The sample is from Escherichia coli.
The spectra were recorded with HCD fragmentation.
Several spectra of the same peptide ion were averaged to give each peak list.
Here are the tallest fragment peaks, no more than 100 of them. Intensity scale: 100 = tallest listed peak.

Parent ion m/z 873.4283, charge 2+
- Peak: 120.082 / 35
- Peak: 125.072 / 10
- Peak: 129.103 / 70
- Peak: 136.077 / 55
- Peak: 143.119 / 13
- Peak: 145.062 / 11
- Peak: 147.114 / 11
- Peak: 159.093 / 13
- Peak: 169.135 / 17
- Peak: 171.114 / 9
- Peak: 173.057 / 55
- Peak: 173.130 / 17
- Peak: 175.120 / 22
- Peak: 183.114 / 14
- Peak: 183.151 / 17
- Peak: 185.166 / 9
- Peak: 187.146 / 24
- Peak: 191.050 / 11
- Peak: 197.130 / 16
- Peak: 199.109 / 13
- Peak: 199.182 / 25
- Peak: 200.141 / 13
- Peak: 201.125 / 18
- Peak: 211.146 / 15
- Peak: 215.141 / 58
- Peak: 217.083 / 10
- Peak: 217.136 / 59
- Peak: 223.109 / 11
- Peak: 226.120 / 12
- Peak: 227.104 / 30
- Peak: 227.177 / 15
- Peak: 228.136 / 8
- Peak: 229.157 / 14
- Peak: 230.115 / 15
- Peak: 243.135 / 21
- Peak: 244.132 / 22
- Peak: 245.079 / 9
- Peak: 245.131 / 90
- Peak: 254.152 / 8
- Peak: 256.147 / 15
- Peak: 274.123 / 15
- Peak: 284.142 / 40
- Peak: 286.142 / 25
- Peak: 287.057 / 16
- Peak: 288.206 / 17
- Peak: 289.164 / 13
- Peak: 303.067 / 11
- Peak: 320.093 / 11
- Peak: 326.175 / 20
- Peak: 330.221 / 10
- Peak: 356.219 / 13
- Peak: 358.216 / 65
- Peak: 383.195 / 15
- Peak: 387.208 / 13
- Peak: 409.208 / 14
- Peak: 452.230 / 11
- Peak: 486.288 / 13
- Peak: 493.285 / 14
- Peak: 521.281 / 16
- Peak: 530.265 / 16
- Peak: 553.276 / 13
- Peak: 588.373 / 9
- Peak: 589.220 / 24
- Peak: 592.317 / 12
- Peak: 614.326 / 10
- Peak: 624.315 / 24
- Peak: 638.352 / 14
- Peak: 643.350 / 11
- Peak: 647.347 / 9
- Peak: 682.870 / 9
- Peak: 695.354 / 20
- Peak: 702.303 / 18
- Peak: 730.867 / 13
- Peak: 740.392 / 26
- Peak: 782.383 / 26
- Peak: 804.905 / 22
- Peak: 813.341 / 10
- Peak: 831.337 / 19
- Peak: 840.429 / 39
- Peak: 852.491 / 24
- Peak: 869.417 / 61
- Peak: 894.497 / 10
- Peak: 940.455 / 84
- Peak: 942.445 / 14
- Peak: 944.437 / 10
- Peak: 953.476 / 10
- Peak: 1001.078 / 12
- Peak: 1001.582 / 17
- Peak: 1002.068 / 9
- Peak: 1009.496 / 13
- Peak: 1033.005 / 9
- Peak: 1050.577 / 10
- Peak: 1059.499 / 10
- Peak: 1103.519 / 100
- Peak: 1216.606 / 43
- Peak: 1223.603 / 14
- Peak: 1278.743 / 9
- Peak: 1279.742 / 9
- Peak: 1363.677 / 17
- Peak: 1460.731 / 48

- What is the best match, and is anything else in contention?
  [Carbamyl]-EIPFLYASSAATYGGR, confident, 99%

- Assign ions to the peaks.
  120.082 is imm. F, 136.077 is imm. Y, 145.062 is a1, 173.057 is b1, 175.120 is y1, 226.120 is internal-AAT-18, 230.115 is internal-SAA, 244.132 is internal-AAT, 286.142 is b2, 289.164 is y3, 358.216 is internal-IPF, 383.195 is b3, 452.230 is y4, 521.281 is internal-PFLY, 530.265 is b4, 553.276 is y5, 592.317 is internal-PFLYA, 624.315 is y6, 643.350 is b5, 695.354 is y7, 730.867 is y14^2, 782.383 is y8, 869.417 is y9, 940.455 is y10, 1103.519 is y11, 1216.606 is y12, 1363.677 is y13, 1460.731 is y14

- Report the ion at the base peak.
  What appears at m/z 1103.519 is y11, namely the last 11 residues (YASSAATYGGR), charge 1+.

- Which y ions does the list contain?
  y1, y3, y4, y5, y6, y7, y8, y9, y10, y11, y12, y13 and y14.

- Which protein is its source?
  ADP-L-glycero-D-manno-heptose-6-epimerase (hldD, P67910), residues 108 to 123.